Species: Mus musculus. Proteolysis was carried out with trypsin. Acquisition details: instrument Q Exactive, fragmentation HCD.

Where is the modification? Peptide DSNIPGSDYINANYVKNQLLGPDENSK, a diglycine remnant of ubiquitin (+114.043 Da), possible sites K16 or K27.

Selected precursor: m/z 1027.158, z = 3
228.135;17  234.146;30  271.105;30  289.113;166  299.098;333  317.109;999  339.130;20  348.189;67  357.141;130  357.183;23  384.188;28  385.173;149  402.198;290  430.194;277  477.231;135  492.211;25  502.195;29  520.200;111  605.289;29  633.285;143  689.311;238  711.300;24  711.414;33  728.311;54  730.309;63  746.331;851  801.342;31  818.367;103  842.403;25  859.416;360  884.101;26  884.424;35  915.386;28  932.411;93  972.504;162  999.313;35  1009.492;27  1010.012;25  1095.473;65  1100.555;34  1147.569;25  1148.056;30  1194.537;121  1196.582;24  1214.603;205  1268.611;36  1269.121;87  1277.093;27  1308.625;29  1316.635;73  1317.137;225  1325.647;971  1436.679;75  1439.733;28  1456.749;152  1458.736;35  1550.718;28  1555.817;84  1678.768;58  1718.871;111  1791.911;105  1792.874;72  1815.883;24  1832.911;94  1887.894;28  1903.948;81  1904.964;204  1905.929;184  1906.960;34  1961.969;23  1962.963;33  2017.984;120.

Compatible with y6 at 689.311, y7 at 746.331 and y8 at 859.416: K16. Not compatible: K27. The modification is placed on K16, which gives DSNIPGSDYINANYVK[+114.0429]NQLLGPDENSK.

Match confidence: 99%
Ion assignments: 234.146 (y2), 348.189 (y3), 477.231 (y4), 689.311 (y6), 746.331 (y7), 859.416 (y8), 972.504 (y9), 1100.555 (y10), 1214.603 (y11), 1456.749 (y12), 1555.817 (y13), 1718.871 (y14), 1832.911 (y15), 1903.948 (y16), 2017.984 (y17), 1009.492 (y17²⁺), 1147.569 (y19²⁺), 1277.093 (y22²⁺), 1325.647 (y23²⁺), 317.109 (b3), 430.194 (b4), 728.311 (y7-H2O), 842.403 (y8-NH3), 1196.582 (y11-H2O), 1439.733 (y12-NH3), 1815.883 (y15-NH3), 1268.611 (y22-NH3²⁺), 1316.635 (y23-H2O²⁺), 1317.137 (y23-NH3²⁺), 299.098 (b3-H2O), 289.113 (a3), 402.198 (a4), 228.135 (internal-NI), 357.141 (internal-PGSD), 520.200 (internal-PGSDY), 633.285 (internal-PGSDYI), 1269.121 (y22-NH3²⁺ 13C)